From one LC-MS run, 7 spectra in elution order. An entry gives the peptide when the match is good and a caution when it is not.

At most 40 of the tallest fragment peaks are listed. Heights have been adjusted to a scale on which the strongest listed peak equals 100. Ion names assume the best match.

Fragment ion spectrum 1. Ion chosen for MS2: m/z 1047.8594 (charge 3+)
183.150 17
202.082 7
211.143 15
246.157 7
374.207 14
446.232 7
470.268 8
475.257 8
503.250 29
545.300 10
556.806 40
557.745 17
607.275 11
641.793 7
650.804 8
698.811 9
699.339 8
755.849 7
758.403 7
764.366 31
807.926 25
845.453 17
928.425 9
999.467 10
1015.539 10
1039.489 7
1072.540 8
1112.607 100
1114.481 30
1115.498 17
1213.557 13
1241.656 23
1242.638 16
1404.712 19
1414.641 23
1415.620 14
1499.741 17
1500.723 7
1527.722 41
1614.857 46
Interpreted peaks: 246.157 = y2 | 446.232 = y4 | 545.300 = y5 | 758.403 = y7 | 845.453 = y8 | 1015.539 = y10 | 1112.607 = y11 | 556.806 = y11++ | 1241.656 = y12 | 1404.712 = y13 | 1614.857 = y15 | 807.926 = y15++ | 928.425 = b7 | 999.467 = b8 | 1114.481 = b9 | 557.745 = b9++ | 1213.557 = b10 | 607.275 = b10++ | 650.804 = b11++ | 1414.641 = b12 | 1527.722 = b13 | 764.366 = b13++ | 641.793 = b11-H2O++ | 698.811 = b12-H2O++ | 755.849 = b13-NH3++ | 183.150 = internal-IP-CO | 202.082 = internal-SN | 211.143 = internal-IP | 374.207 = internal-PIY | 503.250 = internal-PIYE
Candidate peptides:
  RIDQWNDADVSNIPIYEPGLSNVVAEAR	99%
Bond coverage: 16 of 27

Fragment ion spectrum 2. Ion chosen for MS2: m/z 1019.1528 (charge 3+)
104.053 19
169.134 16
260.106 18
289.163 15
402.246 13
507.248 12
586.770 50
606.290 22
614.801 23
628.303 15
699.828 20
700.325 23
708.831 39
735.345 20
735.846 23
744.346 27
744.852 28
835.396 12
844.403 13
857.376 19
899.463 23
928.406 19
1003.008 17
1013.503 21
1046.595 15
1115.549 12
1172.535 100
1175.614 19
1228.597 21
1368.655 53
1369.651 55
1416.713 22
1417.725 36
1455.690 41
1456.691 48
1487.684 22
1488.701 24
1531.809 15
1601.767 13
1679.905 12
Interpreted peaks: 857.376 = y7 | 928.406 = y8 | 1172.535 = y10 | 586.770 = y10++ | 1368.655 = y12 | 1455.690 = y13 | 628.303 = b6 | 899.463 = b9 | 1013.503 = b10 | 507.248 = b10++ | 1228.597 = b13 | 614.801 = b13++ | 708.831 = b15++ | 1487.684 = b16 | 744.346 = b16++ | 844.403 = b18++ | 606.290 = b13-NH3++ | 699.828 = b15-H2O++ | 700.325 = b15-NH3++ | 735.345 = b16-H2O++ | 735.846 = b16-NH3++ | 835.396 = b18-H2O++ | 260.106 = internal-MGA | 104.053 = Imm-M | 744.852 = b16++ 13C | 1369.651 = y12 13C | 1456.691 = y13 13C
Candidate peptides:
  RIGEGDTGLNTGGMGAISPVPFASEEFMSK	90%
Bond coverage: 11 of 29

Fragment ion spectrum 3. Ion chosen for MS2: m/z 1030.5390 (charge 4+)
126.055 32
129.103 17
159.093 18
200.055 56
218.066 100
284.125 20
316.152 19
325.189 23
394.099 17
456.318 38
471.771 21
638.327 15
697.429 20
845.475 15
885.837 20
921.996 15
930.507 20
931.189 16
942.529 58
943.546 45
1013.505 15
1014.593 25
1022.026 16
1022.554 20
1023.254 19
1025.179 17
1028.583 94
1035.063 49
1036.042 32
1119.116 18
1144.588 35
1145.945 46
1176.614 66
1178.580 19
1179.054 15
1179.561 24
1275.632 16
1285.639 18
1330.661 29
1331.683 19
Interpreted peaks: 456.318 = y4 | 845.475 = y7 | 942.529 = y8 | 471.771 = y8++ | 1144.588 = y10 | 1330.661 = y11 | 697.429 = b6 | 1035.063 = b18++ | 1119.116 = b20++ | 1176.614 = b21++ | 930.507 = b25+++ | 129.103 = y1-H2O | 284.125 = internal-PAD | 325.189 = internal-VQP | 159.093 = Imm-W
Candidate peptides:
  IINKDLPTVLVYGHYDVQPADPINLWDSPPYEPVIK	90%
Bond coverage: 9 of 35

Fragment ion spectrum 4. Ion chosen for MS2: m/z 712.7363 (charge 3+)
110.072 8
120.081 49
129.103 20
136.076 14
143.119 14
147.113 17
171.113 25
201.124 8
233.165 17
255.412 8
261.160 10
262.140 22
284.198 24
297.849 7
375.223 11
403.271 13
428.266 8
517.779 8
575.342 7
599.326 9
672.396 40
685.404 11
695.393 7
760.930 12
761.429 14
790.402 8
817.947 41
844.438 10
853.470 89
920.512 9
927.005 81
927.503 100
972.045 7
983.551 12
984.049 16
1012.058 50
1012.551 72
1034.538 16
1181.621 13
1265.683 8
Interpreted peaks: 147.113 = y1 | 262.140 = y2 | 375.223 = y3 | 575.342 = y5 | 672.396 = y6 | 920.512 = y8 | 1265.683 = y11 | 760.930 = y13++ | 817.947 = y14++ | 853.470 = y15++ | 927.005 = y16++ | 983.551 = y17++ | 1012.058 = y18++ | 171.113 = b2 | 284.198 = b3 | 129.103 = y1-H2O | 599.326 = b6-NH3 | 143.119 = a2 | 201.124 = internal-SL | 233.165 = internal-LF-CO | 261.160 = internal-LF | 120.081 = Imm-F | 761.429 = y13++ 13C | 927.503 = y16++ 13C | 984.049 = y17++ 13C
Candidate peptides:
  LGLFANVRPTFTFPSLIDK	99%
Bond coverage: 13 of 18

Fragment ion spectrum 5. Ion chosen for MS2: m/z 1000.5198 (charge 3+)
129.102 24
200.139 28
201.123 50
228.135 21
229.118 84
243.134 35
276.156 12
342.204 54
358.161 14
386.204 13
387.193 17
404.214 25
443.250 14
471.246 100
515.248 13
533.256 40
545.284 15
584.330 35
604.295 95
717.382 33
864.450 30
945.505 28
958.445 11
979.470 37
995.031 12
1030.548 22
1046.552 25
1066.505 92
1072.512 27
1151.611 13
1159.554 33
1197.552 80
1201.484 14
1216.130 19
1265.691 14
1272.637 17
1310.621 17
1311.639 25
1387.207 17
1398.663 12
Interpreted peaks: 945.505 = y9 | 1046.552 = y10 | 228.135 = b2 | 129.102 = y1-H2O | 200.139 = a2
Candidate peptides:
  NLNEVEEIAGNIIGM(ox)NLITPQTSAEGKK	60%
Probable co-eluting peptide: DLLELSDDANDEGTNSLMSDFIAEQEK [z=3] - 229.118 = b2 | 276.156 = y2 | 342.204 = b3 | 404.214 = y3 | 471.246 = b4 | 533.256 = y4 | 584.330 = b5 | 604.295 = y5 | 717.382 = y6 | 864.450 = y7 | 979.470 = y8 | 1066.505 = y9 | 1197.552 = y10 | 1310.621 = y11

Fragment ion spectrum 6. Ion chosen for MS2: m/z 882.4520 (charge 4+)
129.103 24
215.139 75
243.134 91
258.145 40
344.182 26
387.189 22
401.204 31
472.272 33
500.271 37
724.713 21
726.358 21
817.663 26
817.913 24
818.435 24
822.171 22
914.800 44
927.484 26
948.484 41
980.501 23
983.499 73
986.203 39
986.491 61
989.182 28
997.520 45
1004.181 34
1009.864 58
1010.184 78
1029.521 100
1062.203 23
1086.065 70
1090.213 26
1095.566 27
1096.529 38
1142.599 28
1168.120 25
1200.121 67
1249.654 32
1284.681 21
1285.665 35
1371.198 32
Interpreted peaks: 726.358 = y5 | 983.499 = y8 | 1029.521 = y19++ | 1086.065 = y20++ | 1142.599 = y21++ | 1200.121 = y22++ | 1249.654 = y23++ | 1371.198 = y26++ | 1095.566 = y32+++ | 243.134 = b2 | 344.182 = b3 | 401.204 = b4 | 500.271 = b5 | 129.103 = y1-H2O | 997.520 = y19-CH4SO++ | 1168.120 = y22-CH4SO++ | 215.139 = a2 | 258.145 = internal-EK | 387.189 = internal-ETGV
Candidate peptides:
  IETGVANTGDAVDIIGM(ox)GAEKLASTITGVEM(ox)FRK	90%
Bond coverage: 12 of 33

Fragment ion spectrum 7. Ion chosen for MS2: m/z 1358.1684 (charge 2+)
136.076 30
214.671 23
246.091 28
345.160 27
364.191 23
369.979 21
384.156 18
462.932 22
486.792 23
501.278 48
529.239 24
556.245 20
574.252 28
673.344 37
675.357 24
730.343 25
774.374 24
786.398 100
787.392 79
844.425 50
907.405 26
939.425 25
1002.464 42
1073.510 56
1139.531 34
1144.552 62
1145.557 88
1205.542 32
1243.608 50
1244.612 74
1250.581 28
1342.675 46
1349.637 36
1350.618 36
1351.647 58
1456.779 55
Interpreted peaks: 501.278 = y4 | 786.398 = y7 | 1002.464 = y9 | 1073.510 = y10 | 1144.552 = y11 | 1243.608 = y12 | 1342.675 = y13 | 246.091 = b2 | 345.160 = b3 | 556.245 = b6-H2O | 1349.637 = parent-NH3++ | 1145.557 = y11 13C | 1244.612 = y12 13C
Candidate peptides:
  NMVTGAAQMDGAILVVAATDGPMPQTR	90%
Bond coverage: 9 of 26

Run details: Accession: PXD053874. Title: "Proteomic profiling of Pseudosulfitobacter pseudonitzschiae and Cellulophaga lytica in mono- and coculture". Organisms in this study: Cellulophaga lytica and Pseudosulfitobacter pseudonitzschiae. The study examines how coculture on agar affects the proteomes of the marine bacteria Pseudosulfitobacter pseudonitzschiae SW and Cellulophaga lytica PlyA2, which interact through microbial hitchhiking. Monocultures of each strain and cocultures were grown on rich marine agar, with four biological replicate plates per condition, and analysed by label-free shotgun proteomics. Sample details: material: cells from agar colonies; medium: RMAR agar (1.2% agar). The protease used was trypsin. Recorded with HCD fragmentation (instrument: Orbitrap Exploris 480).